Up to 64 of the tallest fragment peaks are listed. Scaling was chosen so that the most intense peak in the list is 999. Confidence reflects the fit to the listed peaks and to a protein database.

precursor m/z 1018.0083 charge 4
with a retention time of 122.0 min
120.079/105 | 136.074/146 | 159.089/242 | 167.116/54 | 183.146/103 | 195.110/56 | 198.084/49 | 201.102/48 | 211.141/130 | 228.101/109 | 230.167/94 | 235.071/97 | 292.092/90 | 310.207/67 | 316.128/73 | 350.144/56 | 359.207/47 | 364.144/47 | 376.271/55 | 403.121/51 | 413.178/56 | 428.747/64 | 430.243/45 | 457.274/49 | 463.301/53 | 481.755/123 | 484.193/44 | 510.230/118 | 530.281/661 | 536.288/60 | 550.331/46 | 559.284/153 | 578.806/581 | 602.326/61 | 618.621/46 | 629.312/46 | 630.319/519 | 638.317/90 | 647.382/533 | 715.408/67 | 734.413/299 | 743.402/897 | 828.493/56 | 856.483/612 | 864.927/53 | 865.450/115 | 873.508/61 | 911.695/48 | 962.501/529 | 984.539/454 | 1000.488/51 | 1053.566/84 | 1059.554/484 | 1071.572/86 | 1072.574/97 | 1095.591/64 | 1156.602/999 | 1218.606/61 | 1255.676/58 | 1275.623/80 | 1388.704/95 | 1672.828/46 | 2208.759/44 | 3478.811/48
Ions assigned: 376.271 y1 +K[TMT6plex]; 463.301 y2 +S; 550.331 y3 +S; 647.382 y4 +P; 734.413 y5 +S; 865.450 y6 +M; 962.501 y7 +P; 481.755 y7(2+); 1059.554 y8 +P; 530.281 y8(2+); 1156.602 y9 +P; 578.806 y9(2+); 1255.676 y10 +V; 359.207 b1 +[TMT6plex]-E; 430.243 b2 +A; 559.284 b3 +E; 630.319 b4 +A; 743.402 b5 +L; 856.483 b6 +L; 984.539 b7 +Q; 1071.572 b8 +S; 1218.606 b9 +M[Oxidation]; 1275.623 b10 +G; 1388.704 b11 +L; 1053.566 b8-H2O; 602.326 a4; 715.408 a5; 828.493 a6; 167.116 PP-CO internal; 183.146 PI-CO internal; 195.110 PP internal; 211.141 PI internal; 235.071 SM[Oxidation] internal; 292.092 SM[Oxidation]G internal; 310.207 PIV internal; 316.128 PMS internal; 350.144 YW internal; 364.144 FSE internal; 413.178 PPMS internal; 457.274 PIVF internal; 510.230 PPPMS internal; 120.079 immonium F; 136.074 immonium Y; 159.089 immonium W; 230.167 whole tag; 1072.574 b8 13C
Top hit: [TMT6plex]-EAEALLQSM[Oxidation]GLTTDSPIVFSEYWVPPPMSPSSK[TMT6plex] 99%
Elemental formula: C178[13C]8H288N38[15N]2O57S2; Precursor error: -11.7 ppm; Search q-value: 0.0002; Organism: Mus musculus

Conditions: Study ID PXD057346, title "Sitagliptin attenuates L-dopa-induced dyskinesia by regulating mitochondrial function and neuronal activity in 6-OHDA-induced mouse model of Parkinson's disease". Origin (species): Mus musculus. Proteins were cut into peptides with trypsin. For these measurements the instrument was Orbitrap Exploris 240 and fragmentation was done by HCD.